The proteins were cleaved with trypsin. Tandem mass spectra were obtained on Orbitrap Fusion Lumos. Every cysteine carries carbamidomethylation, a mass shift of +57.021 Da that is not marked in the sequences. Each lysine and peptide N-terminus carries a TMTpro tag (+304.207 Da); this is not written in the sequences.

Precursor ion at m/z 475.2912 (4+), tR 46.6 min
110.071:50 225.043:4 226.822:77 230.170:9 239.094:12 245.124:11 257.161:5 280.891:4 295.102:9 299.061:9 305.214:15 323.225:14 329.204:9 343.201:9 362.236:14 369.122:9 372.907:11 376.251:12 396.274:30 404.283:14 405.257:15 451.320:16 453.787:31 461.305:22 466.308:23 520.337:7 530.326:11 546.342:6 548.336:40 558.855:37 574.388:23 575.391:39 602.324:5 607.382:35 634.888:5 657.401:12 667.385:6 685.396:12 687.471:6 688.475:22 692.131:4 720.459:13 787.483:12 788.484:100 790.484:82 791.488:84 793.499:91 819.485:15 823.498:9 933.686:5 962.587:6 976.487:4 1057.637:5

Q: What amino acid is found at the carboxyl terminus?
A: R (arginine).

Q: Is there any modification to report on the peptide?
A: Yes. What should be reported: deamidation on N8.

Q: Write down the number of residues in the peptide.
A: The peptide is 12 residues long.

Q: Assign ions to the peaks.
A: 396.274 = y4(2+), 453.787 = y5(2+), 558.855 = y7(2+), 372.907 = y7(3+), 607.382 = y8(2+), 405.257 = y8(3+), 362.236 = b1, 461.305 = b2, 548.336 = b3, 685.396 = b4, 343.201 = b4(2+), 530.326 = b3-H2O, 667.385 = b4-H2O, 520.337 = a3, 657.401 = a4, 110.071 = immonium H, 305.214 = cleaved tag

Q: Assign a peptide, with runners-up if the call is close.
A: GVSHPPIN[+0.9840]ALKR 98%

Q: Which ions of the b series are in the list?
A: b1, b2, b3 and b4.